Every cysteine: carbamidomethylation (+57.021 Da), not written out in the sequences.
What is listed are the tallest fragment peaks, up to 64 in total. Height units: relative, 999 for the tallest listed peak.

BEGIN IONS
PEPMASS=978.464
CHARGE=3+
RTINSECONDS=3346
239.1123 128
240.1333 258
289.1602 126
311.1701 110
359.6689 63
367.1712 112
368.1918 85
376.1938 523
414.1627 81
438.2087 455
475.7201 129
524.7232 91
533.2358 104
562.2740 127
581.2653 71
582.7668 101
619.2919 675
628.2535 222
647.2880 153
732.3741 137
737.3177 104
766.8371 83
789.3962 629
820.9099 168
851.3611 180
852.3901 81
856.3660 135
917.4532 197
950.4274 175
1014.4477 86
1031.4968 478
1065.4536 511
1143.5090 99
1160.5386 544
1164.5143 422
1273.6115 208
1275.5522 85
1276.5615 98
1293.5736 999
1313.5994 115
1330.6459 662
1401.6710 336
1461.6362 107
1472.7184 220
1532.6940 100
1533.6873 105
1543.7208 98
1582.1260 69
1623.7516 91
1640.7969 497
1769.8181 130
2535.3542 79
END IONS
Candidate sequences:
1. THGAAPSDNVDVEPAAAGLENQGLGWSNR: 99%
Elemental formula: C123H189N39O45 | Explained intensity: 92% | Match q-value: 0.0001 | Source protein: Catalase-peroxidase (katG, A0A1L9UU10) | Species: Aspergillus brasiliensis | Observed mass: 2932.370 Da | Order not shown by the fragments: T1-H2, G3-A4, P6-D8, P14-A15, N28-R29
Marked peaks:
  239.1123 b2
  240.1333 internal-AAP
  289.1602 y2
  311.1701 internal-PAAA
  367.1712 b4
  368.1918 internal-PAAAG
  376.1938 y3
  414.1627 internal-PSDN
  438.2087 b5
  475.7201 b10(2+)
  524.7232 b11-NH3(2+)
  533.2358 b11(2+)
  562.2740 y4
  582.7668 b12(2+)
  619.2919 y5
  628.2535 internal-PSDNVD
  647.2880 b13(2+)
  732.3741 y6
  737.3177 b8
  766.8371 b16(2+)
  789.3962 y7
  820.9099 y16(2+)
  851.3611 b9
  917.4532 y8
  950.4274 b10
  1031.4968 y9
  1065.4536 b11
  1143.5090 y10-NH3
  1160.5386 y10
  1164.5143 b12
  1273.6115 y11
  1275.5522 b13-H2O
  1276.5615 b13-H2O+i
  1293.5736 b13
  1313.5994 y12-NH3
  1330.6459 y12
  1401.6710 y13
  1461.6362 b15
  1472.7184 y14
  1532.6940 b16
  1533.6873 b16+i
  1640.7969 y16

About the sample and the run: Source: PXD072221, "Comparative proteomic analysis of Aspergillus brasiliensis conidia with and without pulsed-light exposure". Species sampled: Aspergillus brasiliensis CBS 101740. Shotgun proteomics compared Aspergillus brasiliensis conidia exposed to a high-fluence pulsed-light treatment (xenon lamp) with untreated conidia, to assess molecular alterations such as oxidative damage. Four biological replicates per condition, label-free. The sample: strain: CBS 101740; material: conidia; treatment: pulsed light; dose: 1.24 J/cm2. Enzyme used for proteolysis: trypsin. The data come from Q Exactive HF.